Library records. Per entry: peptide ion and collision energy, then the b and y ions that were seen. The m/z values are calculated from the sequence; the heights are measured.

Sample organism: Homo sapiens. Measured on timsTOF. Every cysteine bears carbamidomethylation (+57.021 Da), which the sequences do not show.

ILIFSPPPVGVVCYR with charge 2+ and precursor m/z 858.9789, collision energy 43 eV
1377.698 0.31 y12
1230.630 0.45 y11
1143.598 0.73 y10
1046.545 0.31 y9
949.492 0.11 y8
753.371 0.42 y6
696.350 0.86 y5
671.413 0.09 b6
597.281 0.56 y4
574.360 1.00 b5
487.328 0.75 b4
340.259 0.51 b3
227.175 0.59 b2

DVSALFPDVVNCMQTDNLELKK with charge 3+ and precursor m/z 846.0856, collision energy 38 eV
1161.577 0.22 y20^2
1118.061 0.67 y19^2
1026.000 0.98 y17^2
960.536 0.29 y8
952.466 1.00 y16^2
903.940 0.47 y15^2
859.488 0.34 y7
846.426 0.58 y14^2
744.461 0.25 y6
633.324 0.43 b6
630.419 0.34 y5
517.334 0.39 y4
486.256 0.71 b5
388.292 0.09 y3
373.172 0.69 b4
302.135 0.61 b3

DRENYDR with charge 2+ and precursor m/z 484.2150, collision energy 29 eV
852.396 0.08 y6
793.311 1.00 b6
696.295 0.98 y5
678.284 0.86 b5
567.252 0.61 y4
515.221 0.57 b4
453.209 0.42 y3
401.178 0.40 b3
290.146 0.12 y2
272.135 0.08 b2

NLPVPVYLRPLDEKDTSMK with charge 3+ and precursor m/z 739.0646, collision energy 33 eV
1163.561 0.19 y10
1035.040 0.40 b18^2
994.530 0.44 y17^2
953.424 0.20 y8
896.469 1.00 y15^2
838.398 0.19 y7
798.409 0.18 y13^2
709.355 0.24 y6
581.260 0.39 y5
466.233 0.32 y4
424.255 0.26 b4

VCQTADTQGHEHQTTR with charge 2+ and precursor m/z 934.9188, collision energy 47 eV
1194.561 0.08 y10
965.455 1.00 y8
771.374 0.82 y6
675.277 0.73 b6
642.332 0.85 y5
505.273 0.66 y4

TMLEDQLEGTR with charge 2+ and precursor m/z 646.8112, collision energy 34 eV
1060.527 0.56 y9
947.443 0.65 y8
818.400 0.91 y7
718.308 0.20 b6
703.373 0.34 y6
575.315 0.11 y5
462.231 0.61 y4
333.188 0.54 y3
233.095 1.00 b2

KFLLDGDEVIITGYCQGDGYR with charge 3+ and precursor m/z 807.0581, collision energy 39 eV
1289.558 0.45 y11
1243.693 0.51 b11
1176.474 0.59 y10
1130.609 0.68 b10
1075.426 0.99 y9
1018.405 0.39 y8
1017.525 0.73 b9
955.472 0.81 b17^2
918.457 0.83 b8
855.341 0.40 y7
789.414 0.33 b7
751.359 0.61 y13^2
695.311 0.67 y6
674.387 0.10 b6
672.874 0.79 b12^2
645.283 0.29 y11^2
622.350 0.96 b11^2
617.366 0.62 b5
588.741 0.75 y10^2
567.252 1.00 y5
565.808 0.40 b10^2
510.231 0.47 y4
509.706 0.25 y8^2
509.266 0.36 b9^2
395.211 0.39 b7^2
395.204 0.89 y3

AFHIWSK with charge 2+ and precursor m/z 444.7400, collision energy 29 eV
817.436 0.24 y6
742.367 1.00 b6
670.367 0.50 y5
533.308 0.84 y4
469.256 0.48 b4
420.224 0.54 y3
356.172 0.94 b3

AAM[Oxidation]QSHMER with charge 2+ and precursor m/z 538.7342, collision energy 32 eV
1005.424 1.00 y8
773.307 0.64 b7
659.293 0.54 y5
642.266 0.53 b6
572.261 0.60 y4
435.202 0.26 y3
304.162 0.47 y2

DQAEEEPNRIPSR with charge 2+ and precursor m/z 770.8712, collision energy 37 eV
1069.454 0.47 b9
968.527 1.00 y8
702.258 0.88 b6
573.215 0.88 b5
359.204 0.89 y3
244.093 0.70 b2

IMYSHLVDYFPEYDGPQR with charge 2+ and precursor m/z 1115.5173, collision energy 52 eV
1485.664 0.25 y12
1271.569 0.51 y10
961.437 0.62 y8
959.466 0.22 b8
844.439 0.55 b7
745.370 0.61 b6
735.342 0.38 y6
632.286 0.48 b5
457.252 1.00 y4
245.132 0.60 b2

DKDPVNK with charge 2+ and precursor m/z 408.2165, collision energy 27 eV
700.399 0.62 y6
572.304 0.88 y5
555.277 0.52 b5
457.277 1.00 y4
359.156 0.60 b3
261.156 0.64 y2

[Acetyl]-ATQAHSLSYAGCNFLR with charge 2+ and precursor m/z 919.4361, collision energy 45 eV
1424.674 0.27 y12
1287.615 0.48 y11
1200.583 0.44 y10
1129.527 0.28 b11
1087.499 0.76 y9
838.405 0.44 b8
837.404 0.60 y7
751.373 1.00 b7
709.345 0.34 y5
551.257 0.52 b5
549.314 0.40 y4
414.198 0.47 b4
288.203 0.61 y2